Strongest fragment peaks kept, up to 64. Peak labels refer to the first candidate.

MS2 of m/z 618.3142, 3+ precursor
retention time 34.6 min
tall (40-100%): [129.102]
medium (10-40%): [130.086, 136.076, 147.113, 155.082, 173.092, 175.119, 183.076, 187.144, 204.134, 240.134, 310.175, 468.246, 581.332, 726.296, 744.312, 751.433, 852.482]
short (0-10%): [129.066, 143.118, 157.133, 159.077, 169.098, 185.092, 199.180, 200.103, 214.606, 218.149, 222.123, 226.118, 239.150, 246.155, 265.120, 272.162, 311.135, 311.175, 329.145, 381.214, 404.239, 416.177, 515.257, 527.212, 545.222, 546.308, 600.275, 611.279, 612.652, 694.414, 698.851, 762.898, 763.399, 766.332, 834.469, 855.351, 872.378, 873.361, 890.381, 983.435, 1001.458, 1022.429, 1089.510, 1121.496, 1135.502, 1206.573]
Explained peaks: y1 at 147.113, y2 at 310.175, y3 at 381.214, y4 at 468.246, y5 at 581.332, y6 at 694.414, y7 at 751.433, y8 at 852.482, y13++ at 698.851, y14++ at 762.898, b3 at 329.145, b7 at 744.312, b8 at 873.361, b9 at 1001.458, y1-H2O at 129.102, y1-NH3 at 130.086, y8-H2O at 834.469, y10-H2O++ at 546.308, b2-H2O at 183.076, b3-H2O at 311.135, b6-H2O at 611.279, b7-H2O at 726.296, b8-H2O at 855.351, b9-H2O at 983.435, a2 at 173.092, internal-TG at 159.077, internal-AQ at 200.103, internal-TGL at 272.162, internal-KGDD at 416.177, immonium Y at 136.076, y14++ iso1 at 763.399
Assignment: EAQKGDDEKTGLISAYK, 0.99
PTMs: none
Theoretical neutral mass: 1851.9214 Da
Error: -0.4 ppm
Explained intensity: 68%
Protein match: 14-3-3 domain-containing protein (PANT1444_LOCUS8585, A0A7S0HLR5)
Location: 62-78
Stretches of unproven order: E1-Q3, G5-D7

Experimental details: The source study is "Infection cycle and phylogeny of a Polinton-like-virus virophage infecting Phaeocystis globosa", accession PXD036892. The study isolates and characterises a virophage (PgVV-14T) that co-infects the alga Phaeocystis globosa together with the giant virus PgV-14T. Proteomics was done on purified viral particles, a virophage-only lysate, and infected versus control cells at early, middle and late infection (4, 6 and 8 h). Experimental condition: method: Q Exactive HF. The protease here was trypsin. Precursor fragmentation: HCD.